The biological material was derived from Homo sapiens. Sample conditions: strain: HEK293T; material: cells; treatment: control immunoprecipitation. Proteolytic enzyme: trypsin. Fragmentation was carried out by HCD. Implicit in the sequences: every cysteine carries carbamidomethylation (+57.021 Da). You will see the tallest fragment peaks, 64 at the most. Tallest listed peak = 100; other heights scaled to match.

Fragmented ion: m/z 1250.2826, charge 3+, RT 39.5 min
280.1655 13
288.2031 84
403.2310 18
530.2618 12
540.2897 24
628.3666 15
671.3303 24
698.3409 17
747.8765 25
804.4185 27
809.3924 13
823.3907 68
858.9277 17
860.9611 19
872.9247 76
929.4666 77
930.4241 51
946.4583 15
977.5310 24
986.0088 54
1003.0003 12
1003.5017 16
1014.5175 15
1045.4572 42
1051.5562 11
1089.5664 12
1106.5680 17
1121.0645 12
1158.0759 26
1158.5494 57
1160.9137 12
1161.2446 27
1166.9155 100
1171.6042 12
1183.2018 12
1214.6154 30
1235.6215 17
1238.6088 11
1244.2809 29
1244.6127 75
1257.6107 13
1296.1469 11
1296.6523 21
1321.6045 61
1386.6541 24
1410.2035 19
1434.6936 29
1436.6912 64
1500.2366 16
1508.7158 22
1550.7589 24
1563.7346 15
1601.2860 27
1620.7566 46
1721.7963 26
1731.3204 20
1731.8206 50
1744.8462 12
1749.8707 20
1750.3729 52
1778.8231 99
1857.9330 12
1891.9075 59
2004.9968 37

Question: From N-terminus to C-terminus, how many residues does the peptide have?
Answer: It contains 33 residues.

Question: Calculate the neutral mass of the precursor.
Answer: Evaluating 3 × (m/z − 1.00728) gives 3747.826 Da.

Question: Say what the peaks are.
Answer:
288.2031	y2
403.2310	y3
530.2618	b5-H2O
540.2897	y4
628.3666	PSLTTK internal
671.3303	y5
823.3907	b15++
872.9247	b16++
929.4666	b17++
930.4241	y7
946.4583	y16++
977.5310	b9
986.0088	b18++
1003.0003	y17++
1003.5017	y17++ M+1
1014.5175	b19++
1045.4572	y8
1106.5680	b10
1121.0645	y19++
1158.0759	b22++
1158.5494	y9
1166.9155	y31+++
1214.6154	b23++
1235.6215	b11
1244.2809	p-H2O+++
1244.6127	p-NH3+++
1257.6107	y22++
1296.1469	b24++
1296.6523	b24++ M+1
1321.6045	y10
1386.6541	y24++
1410.2035	b26++
1434.6936	y11
1500.2366	y26++
1508.7158	b14
1550.7589	y27++
1563.7346	y12
1601.2860	y28++
1620.7566	y13
1721.7963	y14
1731.3204	b31++
1731.8206	b31++ M+1
1744.8462	b16
1749.8707	y31++
1750.3729	y31++ M+1
1778.8231	y15
1857.9330	b17
1891.9075	y16
2004.9968	y17

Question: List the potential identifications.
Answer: SYPSLTTKVEESGEHVILGTGELYLDCVMHDLR, 99%